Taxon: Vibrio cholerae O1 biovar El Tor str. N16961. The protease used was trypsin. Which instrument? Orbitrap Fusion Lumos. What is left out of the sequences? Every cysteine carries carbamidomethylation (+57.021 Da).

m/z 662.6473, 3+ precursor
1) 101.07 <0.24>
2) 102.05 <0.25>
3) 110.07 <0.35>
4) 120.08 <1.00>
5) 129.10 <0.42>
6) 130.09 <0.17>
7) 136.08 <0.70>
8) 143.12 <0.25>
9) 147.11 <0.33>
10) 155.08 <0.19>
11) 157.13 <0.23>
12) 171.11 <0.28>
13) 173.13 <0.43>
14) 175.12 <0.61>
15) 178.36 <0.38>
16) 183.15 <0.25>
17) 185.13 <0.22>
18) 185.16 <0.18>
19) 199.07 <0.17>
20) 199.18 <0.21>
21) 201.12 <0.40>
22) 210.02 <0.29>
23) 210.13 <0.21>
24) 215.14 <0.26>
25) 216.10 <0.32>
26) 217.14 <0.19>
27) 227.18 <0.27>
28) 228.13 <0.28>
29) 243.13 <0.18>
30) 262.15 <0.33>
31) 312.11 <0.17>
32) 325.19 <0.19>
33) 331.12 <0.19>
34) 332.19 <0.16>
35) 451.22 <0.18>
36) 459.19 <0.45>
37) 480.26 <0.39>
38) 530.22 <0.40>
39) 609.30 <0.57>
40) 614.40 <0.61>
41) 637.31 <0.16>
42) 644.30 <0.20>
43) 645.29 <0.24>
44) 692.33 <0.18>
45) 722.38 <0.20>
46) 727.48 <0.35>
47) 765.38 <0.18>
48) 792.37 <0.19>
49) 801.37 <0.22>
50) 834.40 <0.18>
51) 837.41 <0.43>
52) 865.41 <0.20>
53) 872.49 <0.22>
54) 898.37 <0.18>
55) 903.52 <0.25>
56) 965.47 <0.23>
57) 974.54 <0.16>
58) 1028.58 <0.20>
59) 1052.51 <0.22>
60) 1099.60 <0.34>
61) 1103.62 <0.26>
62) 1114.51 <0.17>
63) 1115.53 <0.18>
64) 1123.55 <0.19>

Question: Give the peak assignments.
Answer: 175.12 [y(1) +R], 480.26 [y(4) +AAY], 609.30 [y(5) +E], 722.38 [y(6) +L], 837.41 [y(7) +D], 965.47 [y(8) +Q], 1052.51 [y(9) +S], 1123.55 [y(10) +A], 312.11 [b(3) +(-17.03)-QAE], 459.19 [b(4) +F], 530.22 [b(5) +A], 792.37 [b(7) +YV], 155.08 [a(2)], 331.12 [int(SQD)], 101.07 [imm Q], 102.05 [imm E], 120.08 [imm F], 136.08 [imm Y]

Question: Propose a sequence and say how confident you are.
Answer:
1) (-17.03)-QAEFAYVAASQDLEAAYR - near certain